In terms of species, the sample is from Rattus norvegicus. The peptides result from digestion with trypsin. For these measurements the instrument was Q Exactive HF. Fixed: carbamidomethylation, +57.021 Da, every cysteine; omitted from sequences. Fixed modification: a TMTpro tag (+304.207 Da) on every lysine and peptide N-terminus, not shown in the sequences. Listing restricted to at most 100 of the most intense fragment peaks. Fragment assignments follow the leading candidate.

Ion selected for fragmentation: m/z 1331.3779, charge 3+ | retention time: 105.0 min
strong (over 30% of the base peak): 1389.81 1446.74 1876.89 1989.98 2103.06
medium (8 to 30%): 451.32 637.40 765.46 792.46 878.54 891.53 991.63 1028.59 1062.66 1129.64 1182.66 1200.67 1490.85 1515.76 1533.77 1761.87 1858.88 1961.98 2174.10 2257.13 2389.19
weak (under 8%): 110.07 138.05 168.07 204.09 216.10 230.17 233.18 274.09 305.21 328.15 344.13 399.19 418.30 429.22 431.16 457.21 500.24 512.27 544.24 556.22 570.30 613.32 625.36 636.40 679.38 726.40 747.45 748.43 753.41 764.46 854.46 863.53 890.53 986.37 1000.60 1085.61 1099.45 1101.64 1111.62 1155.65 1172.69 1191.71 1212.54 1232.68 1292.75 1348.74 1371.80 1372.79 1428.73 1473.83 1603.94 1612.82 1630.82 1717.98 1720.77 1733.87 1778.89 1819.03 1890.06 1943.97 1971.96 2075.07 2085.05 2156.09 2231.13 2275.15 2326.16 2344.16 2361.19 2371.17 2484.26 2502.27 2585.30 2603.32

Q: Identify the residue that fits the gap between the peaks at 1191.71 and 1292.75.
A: The match is threonine (T): gap 101.04, residue mass 101.05.

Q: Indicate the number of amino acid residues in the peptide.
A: 30 residues long.

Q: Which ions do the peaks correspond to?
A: 451.32 (y1 +K), 637.40 (y2 +W), 765.46 (y3 +Q), 878.54 (y4 +L), 991.63 (y5 +L), 1062.66 (y6 +A), 1191.71 (y7 +E), 1292.75 (y8 +T), 1389.81 (y9 +P), 1490.85 (y10 +T), 1603.94 (y11 +I), 1717.98 (y12 +N), 1819.03 (y13 +T), 1890.06 (y14 +A), 418.30 (b1 +I), 679.38 (b3 +CT), 792.46 (b4 +L), 891.53 (b5 +V), 1028.59 (b6 +H), 1129.64 (b7 +T), 1200.67 (b8 +A), 1446.74 (b10 +MD), 1533.77 (b11 +S), 1630.82 (b12 +P), 1761.87 (b13 +M), 1876.89 (b14 +D), 1989.98 (b15 +L), 2103.06 (b16 +I), 2174.10 (b17 +A), 2275.15 (b18 +T), 2389.19 (b19 +N), 2502.27 (b20 +I), 2603.32 (b21 +T), 747.45 (y3-18), 748.43 (y3-17), 1371.80 (y9-18), 1372.79 (y9-17), 1473.83 (y10-17), 1111.62 (b7-18), 1182.66 (b8-18), 1428.73 (b10-18), 1515.76 (b11-18), 1612.82 (b12-18), 1858.88 (b14-18), 1971.96 (b15-18), 2085.05 (b16-18), 2156.09 (b17-18), 2257.13 (b18-18), 2371.17 (b19-18), 2484.26 (b20-18), 2585.30 (b21-18), 764.46 (a4), 863.53 (a5), 1000.60 (a6), 1101.64 (a7), 1733.87 (a13), 1961.98 (a15), 2075.07 (a16), 2361.19 (a19), 216.10 (internal TN), 328.15 (internal PTE), 344.13 (internal PMD), 399.19 (internal PTEA), 431.16 (internal MDSP), 457.21 (internal PMDL), 512.27 (internal PTEAL), 570.30 (internal PMDLI), 625.36 (internal PTEALL), 110.07 (imm(H)), 305.21 (cleaved tag)

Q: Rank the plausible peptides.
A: ICTLVHTAMDSPMDLIATNITPTEALLQWK - very high

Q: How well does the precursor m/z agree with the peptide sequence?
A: Calculated m/z: 1331.3779; error: 0.0 ppm.

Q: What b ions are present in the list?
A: b1, b3, b4, b5, b6, b7, b8, b10, b11, b12, b13, b14, b15, b16, b17, b18, b19, b20 and b21.